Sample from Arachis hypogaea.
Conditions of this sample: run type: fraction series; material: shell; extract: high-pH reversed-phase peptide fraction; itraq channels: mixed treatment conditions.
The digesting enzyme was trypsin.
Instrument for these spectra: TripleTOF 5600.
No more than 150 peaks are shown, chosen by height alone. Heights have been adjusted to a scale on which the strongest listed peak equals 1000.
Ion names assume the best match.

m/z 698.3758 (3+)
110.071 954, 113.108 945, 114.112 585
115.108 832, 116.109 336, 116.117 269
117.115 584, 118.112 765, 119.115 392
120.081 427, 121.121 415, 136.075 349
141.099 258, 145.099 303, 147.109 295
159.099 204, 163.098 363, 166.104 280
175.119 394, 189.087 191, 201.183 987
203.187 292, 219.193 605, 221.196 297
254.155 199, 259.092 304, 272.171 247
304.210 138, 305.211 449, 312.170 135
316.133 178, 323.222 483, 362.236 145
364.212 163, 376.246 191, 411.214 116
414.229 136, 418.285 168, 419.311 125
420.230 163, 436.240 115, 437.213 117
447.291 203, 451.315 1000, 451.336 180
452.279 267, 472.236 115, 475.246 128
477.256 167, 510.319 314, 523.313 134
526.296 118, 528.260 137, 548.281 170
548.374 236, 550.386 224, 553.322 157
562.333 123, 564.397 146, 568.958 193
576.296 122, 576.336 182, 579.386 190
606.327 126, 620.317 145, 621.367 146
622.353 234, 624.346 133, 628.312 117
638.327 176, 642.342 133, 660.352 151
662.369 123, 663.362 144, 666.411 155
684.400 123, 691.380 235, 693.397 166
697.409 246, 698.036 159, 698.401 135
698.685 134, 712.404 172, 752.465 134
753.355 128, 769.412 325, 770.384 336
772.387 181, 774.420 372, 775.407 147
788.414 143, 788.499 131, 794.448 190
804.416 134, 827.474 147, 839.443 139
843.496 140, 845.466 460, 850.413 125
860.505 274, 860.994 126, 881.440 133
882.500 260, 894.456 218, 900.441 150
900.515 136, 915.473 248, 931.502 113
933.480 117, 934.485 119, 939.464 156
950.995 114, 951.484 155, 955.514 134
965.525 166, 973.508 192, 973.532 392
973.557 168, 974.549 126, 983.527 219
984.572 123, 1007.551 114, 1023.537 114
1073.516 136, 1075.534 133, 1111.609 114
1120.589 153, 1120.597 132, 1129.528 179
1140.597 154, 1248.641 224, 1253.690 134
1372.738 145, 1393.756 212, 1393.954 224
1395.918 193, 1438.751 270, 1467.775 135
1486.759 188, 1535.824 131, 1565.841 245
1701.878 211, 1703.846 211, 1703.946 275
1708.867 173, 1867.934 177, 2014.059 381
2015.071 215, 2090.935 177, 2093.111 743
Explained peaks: 110.071 imm. H, 113.108 tag reporter, 114.112 tag reporter, 115.108 tag reporter, 116.109 tag reporter, 116.117 tag reporter, 117.115 tag reporter, 118.112 tag reporter, 119.115 tag reporter, 121.121 tag reporter, 175.119 y(1), 272.171 y(2), 305.211 whole tag, 452.279 b(1), 553.322 b(2), 606.327 y(10)²⁺, 660.352 b(9)²⁺, 666.411 b(3), 774.420 y(6), 845.466 y(7), 882.500 b(5), 950.995 b(14)-H2O²⁺, 951.484 b(14)-NH3²⁺, 965.525 b(6)-H2O, 973.532 y(8), 983.527 b(6), 1120.589 b(7), 1248.641 b(8), 1708.867 b(12), 2093.111 precursor
Match: [+304.2054]-FTLSETHQAFQNLPR (99%)
Modifications: an iTRAQ 8-plex tag on the N-terminus
Calculated monoisotopic mass: 2092.1008 Da
Cleavages seen: 11 of 14
Source protein: Trehalase (Ahy_A04g017367, A0A445DAU2)
Position in protein: 75-89
Neutral mass: 2092.106 Da
Order not shown by the fragments: S4-E5, F10-N12